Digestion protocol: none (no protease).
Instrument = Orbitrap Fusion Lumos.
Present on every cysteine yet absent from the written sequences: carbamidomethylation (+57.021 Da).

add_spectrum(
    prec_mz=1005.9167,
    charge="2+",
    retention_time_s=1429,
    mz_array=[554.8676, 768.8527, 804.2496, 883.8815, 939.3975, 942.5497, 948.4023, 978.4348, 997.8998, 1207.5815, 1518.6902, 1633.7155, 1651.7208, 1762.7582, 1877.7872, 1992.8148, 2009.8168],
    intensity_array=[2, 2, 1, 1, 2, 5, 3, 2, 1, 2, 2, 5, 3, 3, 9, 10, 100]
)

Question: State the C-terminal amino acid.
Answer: D, that is, aspartate.

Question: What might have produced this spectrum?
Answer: {"DEDDDVDTKKQKTDEDD": "99%"}

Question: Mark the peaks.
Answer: 768.8527: y13 2+; 804.2496: b7; 883.8815: y15 2+; 939.3975: b16 2+; 948.4023: y16 2+; 978.4348: y8; 1207.5815: y10; 1518.6902: b13; 1633.7155: b14; 1651.7208: y14; 1762.7582: b15; 1877.7872: b16

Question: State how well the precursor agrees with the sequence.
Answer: Theoretical m/z = 1005.9165, thus error = +0.2 ppm.

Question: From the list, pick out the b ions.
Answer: b7, b13, b14, b15 and b16.